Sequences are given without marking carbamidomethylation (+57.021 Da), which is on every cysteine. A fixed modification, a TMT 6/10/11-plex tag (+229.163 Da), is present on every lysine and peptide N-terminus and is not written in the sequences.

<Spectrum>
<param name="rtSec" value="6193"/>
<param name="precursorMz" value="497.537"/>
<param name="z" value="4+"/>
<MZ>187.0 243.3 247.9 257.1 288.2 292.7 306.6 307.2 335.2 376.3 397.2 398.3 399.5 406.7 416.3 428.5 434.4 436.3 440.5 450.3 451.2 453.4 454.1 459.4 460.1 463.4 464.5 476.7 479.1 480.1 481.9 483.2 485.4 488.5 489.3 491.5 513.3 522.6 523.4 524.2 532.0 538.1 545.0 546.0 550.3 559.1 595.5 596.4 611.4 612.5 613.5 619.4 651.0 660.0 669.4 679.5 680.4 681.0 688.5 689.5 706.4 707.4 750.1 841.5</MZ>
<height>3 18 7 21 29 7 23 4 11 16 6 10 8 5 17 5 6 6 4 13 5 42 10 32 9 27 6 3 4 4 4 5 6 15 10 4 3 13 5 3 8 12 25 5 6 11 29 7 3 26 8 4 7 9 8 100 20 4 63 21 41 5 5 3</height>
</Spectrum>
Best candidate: VSPVGETYIHEGLK
Confidence in the match: 99%
PTMs: only the fixed ones
Formula: C85[13C]8H149N19[15N]2O26
Matched intensity: 46%
Bonds covered: 9 of 13
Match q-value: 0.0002
Source protein: Anthrax toxin receptor 2 (ANTXR2, P58335)
Position in protein: 112-125
Protein's organism: Homo sapiens
Order taken from the database: V1-S2, I9-G12
Fragment assignments:
m/z 376.3: y1
m/z 398.3: b2-H2O
m/z 416.3: b2
m/z 450.3: b7++
m/z 459.4: y10+++
m/z 463.4: y6++
m/z 485.4: a3
m/z 513.3: b3
m/z 545.0: y7++
m/z 595.5: y8++
m/z 612.5: b4
m/z 613.5: b4 isotope
m/z 660.0: y9++
m/z 669.4: b5
m/z 679.5: y10-H2O++
m/z 688.5: y10++
m/z 750.1: b12++

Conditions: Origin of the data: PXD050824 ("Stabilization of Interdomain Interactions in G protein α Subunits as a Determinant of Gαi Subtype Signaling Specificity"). In terms of species, the sample is from Homo sapiens. The peptides come from proteins digested with trypsin. Setup: Orbitrap Fusion, CID. MS2 resolution: low (0.5 m/z tolerance).